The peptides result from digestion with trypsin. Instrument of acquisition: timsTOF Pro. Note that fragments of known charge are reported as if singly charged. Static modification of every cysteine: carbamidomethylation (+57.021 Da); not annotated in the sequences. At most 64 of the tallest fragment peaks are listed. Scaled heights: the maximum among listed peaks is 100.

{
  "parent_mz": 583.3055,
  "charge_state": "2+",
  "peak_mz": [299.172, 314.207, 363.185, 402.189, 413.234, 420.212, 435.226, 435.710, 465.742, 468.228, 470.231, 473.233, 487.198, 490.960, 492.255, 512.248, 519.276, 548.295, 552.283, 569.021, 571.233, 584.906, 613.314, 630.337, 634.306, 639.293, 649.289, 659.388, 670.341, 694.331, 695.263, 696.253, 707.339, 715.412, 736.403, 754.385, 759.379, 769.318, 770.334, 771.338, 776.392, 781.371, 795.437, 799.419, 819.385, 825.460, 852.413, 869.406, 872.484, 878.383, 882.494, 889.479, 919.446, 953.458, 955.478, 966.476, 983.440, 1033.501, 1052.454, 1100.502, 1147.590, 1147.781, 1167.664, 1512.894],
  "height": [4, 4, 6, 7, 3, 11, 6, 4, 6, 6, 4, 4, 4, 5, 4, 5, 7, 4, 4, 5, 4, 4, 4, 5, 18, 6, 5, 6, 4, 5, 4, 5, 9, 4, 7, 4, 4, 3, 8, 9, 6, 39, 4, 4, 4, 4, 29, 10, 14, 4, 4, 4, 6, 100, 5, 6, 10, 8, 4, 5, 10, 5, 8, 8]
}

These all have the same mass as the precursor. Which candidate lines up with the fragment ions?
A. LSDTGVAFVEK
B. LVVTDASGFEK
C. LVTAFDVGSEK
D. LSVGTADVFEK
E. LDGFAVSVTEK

Pick C, LVTAFDVGSEK.

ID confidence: 0.90
Peak labels: 314.207 is b3, 363.185 is y3, 420.212 is y4, 468.228 is y9-H2O²⁺, 519.276 is y5, 634.306 is y6, 781.371 is y7, 852.413 is y8, 953.458 is y9